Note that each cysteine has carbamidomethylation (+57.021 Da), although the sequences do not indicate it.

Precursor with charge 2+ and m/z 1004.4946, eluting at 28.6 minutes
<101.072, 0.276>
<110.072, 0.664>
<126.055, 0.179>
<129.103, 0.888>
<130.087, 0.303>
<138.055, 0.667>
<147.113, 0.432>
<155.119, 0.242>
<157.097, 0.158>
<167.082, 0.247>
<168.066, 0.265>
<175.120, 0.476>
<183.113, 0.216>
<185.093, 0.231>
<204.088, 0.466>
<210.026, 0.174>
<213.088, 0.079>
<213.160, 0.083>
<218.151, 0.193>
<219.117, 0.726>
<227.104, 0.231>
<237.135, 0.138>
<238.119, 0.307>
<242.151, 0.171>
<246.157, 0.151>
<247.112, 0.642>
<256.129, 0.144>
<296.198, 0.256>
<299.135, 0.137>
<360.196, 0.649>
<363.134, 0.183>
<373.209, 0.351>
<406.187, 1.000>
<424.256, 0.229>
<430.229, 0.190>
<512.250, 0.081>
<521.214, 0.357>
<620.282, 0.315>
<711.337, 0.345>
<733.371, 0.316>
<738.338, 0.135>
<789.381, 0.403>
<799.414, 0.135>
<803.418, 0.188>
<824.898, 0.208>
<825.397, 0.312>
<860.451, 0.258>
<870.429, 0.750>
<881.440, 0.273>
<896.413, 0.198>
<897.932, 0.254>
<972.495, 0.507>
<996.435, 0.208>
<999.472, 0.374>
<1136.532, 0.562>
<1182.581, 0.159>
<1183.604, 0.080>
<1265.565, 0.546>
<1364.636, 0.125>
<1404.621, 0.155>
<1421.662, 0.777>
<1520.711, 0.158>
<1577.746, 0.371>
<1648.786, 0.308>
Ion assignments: y_3 = 406.187; internal GV-CO = 129.103; y_12 = 1421.662; y_7 = 870.429; a_2 = 219.117; Imm-H = 110.072; b_3 = 360.196; b_2 = 247.112; y_9 = 1136.532; y_10 = 1265.565; prec-CH4SO^2+ = 972.495; y_1 = 175.120; y_14^2+ = 789.381; y_8 = 999.472; y_14 = 1577.746; y_4 = 521.214; y_12^2+ = 711.337; y_6 = 733.371; y_5 = 620.282; y_15^2+ 13C = 825.397; y_15 = 1648.786; y_16^2+ = 881.440; b_3-CH4SO = 296.198; b_5-CH4SO = 424.256; b_2-CH4SO = 183.113; y_15^2+ = 824.898; internal LAG = 242.151; y_13 = 1520.711; internal GV = 157.097; y_12-NH3 = 1404.621; y_2 = 246.157; y_11 = 1364.636; internal VL = 213.160
Possible sequences:
1) M(ox)VLAGVGVEHEHLVDCAR 0.99
Calculated monoisotopic mass: 2006.9666 Da; Error: +4.0 ppm; Intensity explained: 65%; Protein: Mitochondrial-processing peptidase subunit alpha (PMPCA, Q10713); Measured neutral mass: 2006.975 Da; Residues the ladder does not order: M1-V2

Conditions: The sample under study is from Homo sapiens. Cleavage enzyme: trypsin. Acquired with HCD fragmentation.